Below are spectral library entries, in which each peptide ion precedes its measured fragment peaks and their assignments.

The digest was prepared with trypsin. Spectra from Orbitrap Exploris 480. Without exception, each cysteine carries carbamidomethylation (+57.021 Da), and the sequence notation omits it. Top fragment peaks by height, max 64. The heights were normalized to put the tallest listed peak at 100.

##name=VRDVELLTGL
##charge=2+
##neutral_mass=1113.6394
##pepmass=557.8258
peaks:
* (226.773,100)
* (143.118,96)
* (578.271,89)
* (136.076,69)
* (825.481,65) b7
* (712.404,64) b6
* (175.119,52)
* (226.741,44)
* (203.083,40)
* (133.061,36)
* (764.373,35)
* (444.191,35)
* (409.218,32)
* (133.043,32)
* (187.143,30)
* (677.342,29)
* (159.077,27)
* (189.124,25) y2
* (129.103,25)
* (900.434,25)
* (599.313,25) b5
* (861.426,25)
* (647.333,24)
* (427.149,23)
* (330.077,21)
* (259.123,21)
* (797.484,19) a7
* (295.036,19)
* (248.070,19)
* (290.171,19) y3
* (132.102,18) y1
* (120.081,18)
* (249.160,18)
* (487.298,17)
* (725.230,17)
* (444.117,16)
* (157.076,15)
* (317.177,14)
* (147.113,14)
* (521.251,14)
* (232.141,13)
* (226.118,12)
* (361.182,12)
* (642.394,12)
* (318.124,12)
* (416.263,12)
* (983.541,11) b9
* (490.222,11)
* (522.305,11)
* (626.196,10)
* (215.139,10)
* (201.124,10)
* (130.086,9)
* (431.720,9)
* (926.546,9)
* (1046.598,9)
* (167.993,9)
* (171.092,9)
* (185.093,9)
* (746.375,9)
* (898.543,9)
* (736.406,9)
* (984.561,8)
* (611.282,8)
//
Posterior probability: 99%